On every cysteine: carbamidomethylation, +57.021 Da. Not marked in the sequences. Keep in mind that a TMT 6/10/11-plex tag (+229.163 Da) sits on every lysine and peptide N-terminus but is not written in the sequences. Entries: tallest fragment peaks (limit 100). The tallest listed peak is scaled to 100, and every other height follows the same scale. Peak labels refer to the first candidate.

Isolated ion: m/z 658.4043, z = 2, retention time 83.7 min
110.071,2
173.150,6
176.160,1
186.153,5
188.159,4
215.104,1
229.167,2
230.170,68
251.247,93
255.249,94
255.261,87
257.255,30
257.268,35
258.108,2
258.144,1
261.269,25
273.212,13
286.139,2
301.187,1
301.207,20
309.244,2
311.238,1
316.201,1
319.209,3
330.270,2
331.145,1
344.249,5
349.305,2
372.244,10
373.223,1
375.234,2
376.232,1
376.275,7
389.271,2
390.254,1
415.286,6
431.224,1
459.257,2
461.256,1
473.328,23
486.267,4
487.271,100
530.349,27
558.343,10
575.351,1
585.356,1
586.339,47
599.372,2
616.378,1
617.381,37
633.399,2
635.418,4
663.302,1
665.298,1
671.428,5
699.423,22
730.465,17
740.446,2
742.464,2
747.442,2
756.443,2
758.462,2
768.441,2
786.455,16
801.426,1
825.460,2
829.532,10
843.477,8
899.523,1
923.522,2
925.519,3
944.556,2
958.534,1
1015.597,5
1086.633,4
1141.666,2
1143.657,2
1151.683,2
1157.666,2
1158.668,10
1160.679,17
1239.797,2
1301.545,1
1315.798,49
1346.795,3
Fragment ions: whole tag (230.170), int(ISG) (258.144), a1+ (273.212), int(ADV) (286.139), b1+ (301.207), a2+ (344.249), b2+ (372.244), y1+ (376.275), y2+ (473.328), b3+ (487.271), y3+ (530.349), a4+ (558.343), b4+ (586.339), y4-H2O+ (599.372), y4+ (617.381), a5+ (671.428), b5+ (699.423), y5+ (730.465), a6+ (758.462), b6-H2O+ (768.441), b6+ (786.455), b7-H2O+ (825.460), y6+ (829.532), b7+ (843.477), y7+ (944.556), y8+ (1015.597), parent+ (1315.798)
ID: AADVISGPK (99%)
Modified residues: only the fixed ones; Formula: C53[13C]8H104N12[15N]2O17; Mass error: +2.1 ppm; Share of listed intensity explained: 51%; Measured neutral mass: 1314.794 Da; Residues the ladder does not order: none

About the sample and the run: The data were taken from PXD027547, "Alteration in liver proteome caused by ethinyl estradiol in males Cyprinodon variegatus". The analysed material came from Cyprinodon variegatus. Sample details: run type: fraction series; material: liver; sex: male; TMT mix: 5 ethinyl estradiol 100 ng/L pools and 5 solvent control (DMSO) pools; time: 7 days exposure. The proteins underwent trypsin digestion. Instrument for these spectra: LTQ Orbitrap Elite.